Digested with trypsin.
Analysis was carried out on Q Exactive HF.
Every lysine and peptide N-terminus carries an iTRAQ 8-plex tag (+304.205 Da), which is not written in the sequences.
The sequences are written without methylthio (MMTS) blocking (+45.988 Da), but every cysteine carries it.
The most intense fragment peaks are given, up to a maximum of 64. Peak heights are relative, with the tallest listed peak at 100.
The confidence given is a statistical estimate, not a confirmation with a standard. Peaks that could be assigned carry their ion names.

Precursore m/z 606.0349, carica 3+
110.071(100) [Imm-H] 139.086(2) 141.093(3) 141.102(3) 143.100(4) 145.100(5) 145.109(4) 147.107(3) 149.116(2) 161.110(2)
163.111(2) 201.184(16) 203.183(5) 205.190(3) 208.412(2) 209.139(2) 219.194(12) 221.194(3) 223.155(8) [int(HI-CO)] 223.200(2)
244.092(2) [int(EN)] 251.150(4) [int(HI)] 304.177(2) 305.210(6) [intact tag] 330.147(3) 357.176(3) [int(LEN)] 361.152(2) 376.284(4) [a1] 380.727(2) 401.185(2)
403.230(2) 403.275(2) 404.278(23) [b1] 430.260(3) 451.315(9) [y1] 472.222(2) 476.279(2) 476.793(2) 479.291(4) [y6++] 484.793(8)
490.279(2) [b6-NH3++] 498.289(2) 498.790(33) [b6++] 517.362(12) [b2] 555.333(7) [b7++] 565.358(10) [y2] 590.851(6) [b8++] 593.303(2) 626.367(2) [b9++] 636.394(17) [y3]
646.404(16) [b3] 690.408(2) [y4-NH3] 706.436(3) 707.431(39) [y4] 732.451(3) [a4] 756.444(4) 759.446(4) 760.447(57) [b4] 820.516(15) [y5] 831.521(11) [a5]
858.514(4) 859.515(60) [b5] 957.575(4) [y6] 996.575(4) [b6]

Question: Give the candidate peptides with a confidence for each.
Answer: VLENVHIAANK
Chance of being right: 99%

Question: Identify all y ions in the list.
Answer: y1, y2, y3, y4, y5 and y6.